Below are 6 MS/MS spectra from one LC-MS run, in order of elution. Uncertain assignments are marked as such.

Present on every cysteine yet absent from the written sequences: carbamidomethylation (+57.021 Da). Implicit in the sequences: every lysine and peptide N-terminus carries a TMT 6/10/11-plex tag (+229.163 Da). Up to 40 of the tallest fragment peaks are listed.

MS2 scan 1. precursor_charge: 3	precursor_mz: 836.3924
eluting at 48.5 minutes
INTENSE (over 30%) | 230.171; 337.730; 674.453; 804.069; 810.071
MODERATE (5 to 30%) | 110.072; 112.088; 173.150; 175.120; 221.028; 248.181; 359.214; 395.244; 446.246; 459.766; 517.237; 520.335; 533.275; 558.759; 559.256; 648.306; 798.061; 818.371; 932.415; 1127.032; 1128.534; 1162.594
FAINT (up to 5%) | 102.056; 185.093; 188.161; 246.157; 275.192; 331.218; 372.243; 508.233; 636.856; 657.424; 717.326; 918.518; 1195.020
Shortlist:
  ESSDS(ph)TNTTIEDEDAKAR (confidence 65%)
  ESSDST(ph)NTTIEDEDAKAR (confidence 15%)
  ESSDSTNT(ph)TIEDEDAKAR (confidence 10%)
Too few site-determining ions to place the modification firmly.
Ion assignments (first sequence):
| m/z | ion |
|---|---|
| 102.056 | E immonium |
| 112.088 | R-NH3 immonium |
| 175.120 | y1 |
| 230.171 | cleaved tag |
| 246.157 | y2 |
| 331.218 | a1 |
| 337.730 | y4++ |
| 359.214 | b1 |
| 395.244 | y5++ |
| 446.246 | b2 |
| 459.766 | y6++ |
| 533.275 | b3 |
| 648.306 | b4 |
| 657.424 | y4-NH3 |
| 674.453 | y4 |
| 717.326 | b5-H3PO4 |
| 818.371 | b6-H3PO4 |
| 918.518 | y6 |
| 932.415 | b7-H3PO4 |
| 1162.594 | y8 |

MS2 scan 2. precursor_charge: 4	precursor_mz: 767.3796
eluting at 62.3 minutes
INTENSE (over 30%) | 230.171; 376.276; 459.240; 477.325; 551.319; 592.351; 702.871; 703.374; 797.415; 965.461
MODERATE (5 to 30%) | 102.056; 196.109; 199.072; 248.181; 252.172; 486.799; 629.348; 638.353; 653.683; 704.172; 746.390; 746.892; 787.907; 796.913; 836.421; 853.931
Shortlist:
  NDGVKESSESTNT(ph)TIEDEDTK (confidence 40%)
  NDGVKESSESTNTT(ph)IEDEDTK (confidence 30%)
  NDGVKESSEST(ph)NTTIEDEDTK (confidence 10%)
  something unlisted (confidence 20%)
Too few site-determining ions to place the modification firmly.
Ion assignments (first sequence):
| m/z | ion |
|---|---|
| 102.056 | E immonium |
| 230.171 | cleaved tag |
| 376.276 | y1 |
| 459.240 | b2 |
| 477.325 | y2 |
| 486.799 | b5++ |
| 551.319 | b6++ |
| 592.351 | y3 |
| 629.348 | b8-H2O++ |
| 638.353 | b8++ |
| 702.871 | b9++ |
| 703.374 | b9++ M+1 |
| 746.390 | b10++ |
| 746.892 | b10++ M+1 |
| 787.907 | b11-H2O++ |
| 796.913 | b11++ |
| 797.415 | b11++ M+1 |
| 836.421 | y5 |
| 853.931 | b12++ |
| 965.461 | y6 |

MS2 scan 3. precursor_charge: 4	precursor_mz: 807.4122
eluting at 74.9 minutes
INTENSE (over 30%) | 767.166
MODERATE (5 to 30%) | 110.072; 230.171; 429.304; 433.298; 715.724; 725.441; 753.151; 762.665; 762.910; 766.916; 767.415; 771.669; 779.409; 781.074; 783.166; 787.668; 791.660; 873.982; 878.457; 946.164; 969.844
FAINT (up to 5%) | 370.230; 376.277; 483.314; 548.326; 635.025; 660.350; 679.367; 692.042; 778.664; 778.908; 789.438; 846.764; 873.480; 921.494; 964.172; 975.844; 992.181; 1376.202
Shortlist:
  GM(ox)IIEHEGDRPAS(ph)KTEIEMDGK (confidence 55%)
  GM(ox)IIEHEGDRPASKT(ph)EIEMDGK (confidence 30%)
Too few site-determining ions to place the modification firmly.
Ion assignments (first sequence):
| m/z | ion |
|---|---|
| 110.072 | H immonium |
| 230.171 | cleaved tag |
| 370.230 | b2-CH4SO |
| 376.277 | y1 |
| 433.298 | y2 |
| 483.314 | b3-CH4SO |
| 548.326 | y3 |
| 679.367 | y4 |
| 725.441 | b5-CH4SO |
| 789.438 | b5 |
| 873.480 | y12-H3PO4++ |
| 873.982 | y12-H3PO4++ M+1 |
| 921.494 | y6 |

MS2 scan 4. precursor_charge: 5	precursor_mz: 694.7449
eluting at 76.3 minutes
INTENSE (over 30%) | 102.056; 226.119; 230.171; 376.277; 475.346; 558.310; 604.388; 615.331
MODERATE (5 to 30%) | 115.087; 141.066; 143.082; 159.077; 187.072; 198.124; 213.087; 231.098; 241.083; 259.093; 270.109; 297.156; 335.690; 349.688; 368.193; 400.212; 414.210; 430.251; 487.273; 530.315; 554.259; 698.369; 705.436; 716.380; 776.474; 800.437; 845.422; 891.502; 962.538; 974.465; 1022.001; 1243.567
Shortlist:
  AEGAGTEEEGT(ph)PKESEPQAAADATEVK (confidence 85%)
  AEGAGTEEEGTPKES(ph)EPQAAADATEVK (confidence 10%)
Too few site-determining ions to place the modification firmly.
Ion assignments (first sequence):
| m/z | ion |
|---|---|
| 102.056 | E immonium |
| 115.087 | internal-AA-CO |
| 141.066 | internal-GT-H2O |
| 143.082 | internal-AA |
| 159.077 | internal-GT |
| 187.072 | internal-EG |
| 198.124 | internal-PQ-CO |
| 213.087 | internal-TE-H2O |
| 226.119 | internal-PQ |
| 230.171 | cleaved tag |
| 231.098 | internal-TE |
| 241.083 | internal-EE-H2O |
| 259.093 | internal-EE |
| 297.156 | internal-PQA |
| 368.193 | internal-PQAA |
| 376.277 | y1 |
| 430.251 | b2 |
| 475.346 | y2 |
| 487.273 | b3 |
| 530.315 | a4 |
| 554.259 | internal-PQAAAD |
| 558.310 | b4 |
| 604.388 | y3 |
| 615.331 | b5 |
| 698.369 | b6-H2O |
| 705.436 | y4 |
| 716.380 | b6 |
| 776.474 | y5 |
| 800.437 | internal-PKESE |
| 845.422 | b7 |
| 891.502 | y6 |
| 962.538 | y7 |
| 974.465 | b8 |
| 1022.001 | b16-H3PO4++ |
| 1243.567 | b11-H3PO4 |

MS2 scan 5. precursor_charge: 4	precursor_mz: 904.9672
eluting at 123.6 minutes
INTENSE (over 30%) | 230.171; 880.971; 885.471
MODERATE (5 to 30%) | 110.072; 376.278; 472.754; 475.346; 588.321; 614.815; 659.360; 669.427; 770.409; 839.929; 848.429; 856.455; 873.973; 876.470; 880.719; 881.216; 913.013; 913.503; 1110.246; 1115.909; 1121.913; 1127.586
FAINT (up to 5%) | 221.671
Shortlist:
  GEATAERPGEAAVASS(ph)PSKANGQENGHVK (confidence 80%)
  GEATAERPGEAAVAS(ph)SPSKANGQENGHVK (confidence 10%)
  something unlisted (confidence 10%)
Too few site-determining ions to place the modification firmly.
Ion assignments (first sequence):
| m/z | ion |
|---|---|
| 110.072 | H immonium |
| 230.171 | cleaved tag |
| 376.278 | y1 |
| 472.754 | b7++ |
| 475.346 | y2 |
| 588.321 | b4 |
| 659.360 | b5 |
| 669.427 | y4 |
| 770.409 | b14++ |
| 848.429 | b16-H3PO4++ |

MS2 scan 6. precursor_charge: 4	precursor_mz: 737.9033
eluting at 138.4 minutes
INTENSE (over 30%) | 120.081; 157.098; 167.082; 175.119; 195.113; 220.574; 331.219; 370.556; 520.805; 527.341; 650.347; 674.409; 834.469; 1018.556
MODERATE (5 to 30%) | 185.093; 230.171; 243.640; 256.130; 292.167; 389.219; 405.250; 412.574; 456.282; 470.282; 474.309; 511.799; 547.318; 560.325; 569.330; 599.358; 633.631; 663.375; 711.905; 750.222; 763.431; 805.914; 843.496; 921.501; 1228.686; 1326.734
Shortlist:
  TPVFVS(ph)PTPPPPPPPLPSALSTSSLR (confidence 85%)
  something unlisted (confidence 15%)
Ion assignments:
| m/z | ion |
|---|---|
| 120.081 | F immonium |
| 157.098 | internal-PS-CO |
| 167.082 | internal-PS-H2O |
| 175.119 | y1 |
| 185.093 | internal-PS |
| 195.113 | internal-PP |
| 230.171 | cleaved tag |
| 256.130 | internal-PSA |
| 292.167 | internal-PPP |
| 331.219 | b1 |
| 389.219 | internal-PPPP |
| 405.250 | internal-PPPL |
| 527.341 | b3 |
| 599.358 | internal-PPPPPL |
| 650.347 | y6 |
| 663.375 | y13++ |
| 674.409 | b4 |
| 711.905 | y14++ |
| 763.431 | y7 |
| 834.469 | y8 |
| 921.501 | y9 |
| 1018.556 | y10 |
| 1228.686 | y12 |

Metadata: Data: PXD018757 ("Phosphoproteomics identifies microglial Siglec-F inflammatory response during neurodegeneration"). The biological source of the sample is Mus musculus. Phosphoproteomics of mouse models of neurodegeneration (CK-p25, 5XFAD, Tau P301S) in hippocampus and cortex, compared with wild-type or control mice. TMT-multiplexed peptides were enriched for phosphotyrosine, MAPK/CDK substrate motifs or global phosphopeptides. Sample conditions: method: TMT labelled, phosphopeptide enrichment, LC-MS/MS. The digestion used trypsin. Method used for fragmentation: HCD.